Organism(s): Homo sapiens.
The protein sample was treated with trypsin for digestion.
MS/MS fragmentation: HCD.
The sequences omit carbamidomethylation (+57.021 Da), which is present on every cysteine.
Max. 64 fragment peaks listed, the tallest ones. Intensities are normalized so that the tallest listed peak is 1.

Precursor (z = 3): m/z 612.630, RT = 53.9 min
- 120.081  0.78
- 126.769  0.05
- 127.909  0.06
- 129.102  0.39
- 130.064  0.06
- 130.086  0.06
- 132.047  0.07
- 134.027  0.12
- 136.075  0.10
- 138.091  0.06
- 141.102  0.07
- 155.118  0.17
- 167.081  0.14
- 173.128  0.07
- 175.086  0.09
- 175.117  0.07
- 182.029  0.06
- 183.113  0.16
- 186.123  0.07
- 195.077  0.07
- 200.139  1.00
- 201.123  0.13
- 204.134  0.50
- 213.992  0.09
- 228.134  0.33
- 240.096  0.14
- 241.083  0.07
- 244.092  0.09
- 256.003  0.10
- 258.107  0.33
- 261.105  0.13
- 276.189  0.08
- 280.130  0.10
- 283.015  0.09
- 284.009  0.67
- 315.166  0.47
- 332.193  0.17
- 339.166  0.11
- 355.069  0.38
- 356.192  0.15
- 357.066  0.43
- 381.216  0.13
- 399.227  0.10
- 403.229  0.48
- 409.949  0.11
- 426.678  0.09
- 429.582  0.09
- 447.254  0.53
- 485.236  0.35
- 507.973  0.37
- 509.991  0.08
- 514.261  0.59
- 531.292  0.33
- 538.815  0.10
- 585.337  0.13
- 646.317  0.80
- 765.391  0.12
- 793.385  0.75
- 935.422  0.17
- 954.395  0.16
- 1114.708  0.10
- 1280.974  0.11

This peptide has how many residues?
16 residues.

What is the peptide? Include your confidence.
1. NLQEPSLTCFDQAQGK (prob. 0.90)

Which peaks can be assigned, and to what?
120.081 -> imm F | 129.102 -> y1-H2O | 130.086 -> y1-NH3 | 173.128 -> SL-CO internal | 183.113 -> SL-H2O internal | 186.123 -> y2-H2O | 200.139 -> a2 | 201.123 -> SL internal | 204.134 -> y2 | 228.134 -> b2 | 240.096 -> QE-H2O internal | 244.092 -> DQ internal | 258.107 -> QE internal | 315.166 -> y3-NH3 | 332.193 -> y3 | 339.166 -> b3-NH3 | 356.192 -> b3 | 399.227 -> PSLT internal | 403.229 -> y4 | 485.236 -> b4 | 514.261 -> y5-NH3 | 531.292 -> y5 | 646.317 -> y6 | 793.385 -> y7

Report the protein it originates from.
Regulator of G-protein signaling 8 (RGS8, P57771), residues 134 to 149.

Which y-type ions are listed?
y2, y3, y4, y5, y6 and y7.

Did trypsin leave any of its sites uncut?
None present.

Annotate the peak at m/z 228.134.
mz=228.134; ion=b2; description=the first 2 residues (NL), charge 1+